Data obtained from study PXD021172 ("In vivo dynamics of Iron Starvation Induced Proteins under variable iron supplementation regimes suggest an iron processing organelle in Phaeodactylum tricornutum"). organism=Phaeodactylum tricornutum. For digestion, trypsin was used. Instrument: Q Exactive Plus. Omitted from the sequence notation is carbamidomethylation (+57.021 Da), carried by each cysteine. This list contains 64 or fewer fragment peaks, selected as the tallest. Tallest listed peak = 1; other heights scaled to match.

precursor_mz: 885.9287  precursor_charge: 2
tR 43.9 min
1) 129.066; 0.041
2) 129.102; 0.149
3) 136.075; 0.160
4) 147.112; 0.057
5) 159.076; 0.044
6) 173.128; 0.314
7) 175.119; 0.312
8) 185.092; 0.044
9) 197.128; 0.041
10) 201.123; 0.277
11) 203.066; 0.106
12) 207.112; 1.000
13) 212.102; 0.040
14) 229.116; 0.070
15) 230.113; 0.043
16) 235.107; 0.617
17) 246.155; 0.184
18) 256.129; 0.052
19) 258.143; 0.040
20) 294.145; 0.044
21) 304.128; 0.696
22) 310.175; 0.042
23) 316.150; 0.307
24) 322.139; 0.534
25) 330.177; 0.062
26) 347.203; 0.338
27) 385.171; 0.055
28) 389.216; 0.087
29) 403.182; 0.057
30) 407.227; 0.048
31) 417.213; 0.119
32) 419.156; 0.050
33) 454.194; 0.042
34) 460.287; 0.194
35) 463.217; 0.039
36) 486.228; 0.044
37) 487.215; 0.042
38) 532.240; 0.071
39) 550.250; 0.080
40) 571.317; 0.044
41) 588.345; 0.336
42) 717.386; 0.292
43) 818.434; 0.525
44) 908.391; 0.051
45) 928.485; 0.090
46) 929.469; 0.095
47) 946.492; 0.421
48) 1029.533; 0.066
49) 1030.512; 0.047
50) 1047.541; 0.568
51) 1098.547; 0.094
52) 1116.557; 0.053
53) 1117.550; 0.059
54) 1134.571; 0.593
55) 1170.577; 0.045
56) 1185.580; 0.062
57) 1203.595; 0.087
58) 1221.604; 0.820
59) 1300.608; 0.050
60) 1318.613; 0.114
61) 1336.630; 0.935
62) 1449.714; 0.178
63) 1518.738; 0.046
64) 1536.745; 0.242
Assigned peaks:
mz,ion
173.128,SL-CO internal
175.119,y1
201.123,SL internal
203.066,DS internal
207.112,a2
212.102,TQ-H2O internal
229.116,LD internal
230.113,TQ internal
235.107,b2
246.155,y2
294.145,a3
304.128,b3-H2O
316.150,SLD internal
322.139,b3
330.177,y3-NH3
347.203,y3
403.182,SLDS internal
417.213,b4-H2O
460.287,y4
463.217,FSLD internal
487.215,QTEQ internal
532.240,b5-H2O
550.250,b5
571.317,y5-NH3
588.345,y5
717.386,y6
818.434,y7
928.485,y8-H2O
929.469,y8-NH3
946.492,y8
1029.533,y9-H2O
1030.512,y9-NH3
1047.541,y9
1116.557,y10-H2O
1117.550,y10-NH3
1134.571,y10
1203.595,y11-H2O
1221.604,y11
1318.613,y12-H2O
1336.630,y12
1449.714,y13
1518.738,y14-H2O
1536.745,y14
Proposed peptide: SFSLDSSTQTEQLTAR, firm
Mods: none; Backbone bonds with an ion: 14 of 15; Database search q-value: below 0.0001; Protein: SHSP domain-containing protein (PHATRDRAFT_46448, B7G195); Protein positions: 196-211; Measured neutral mass: 1769.843 Da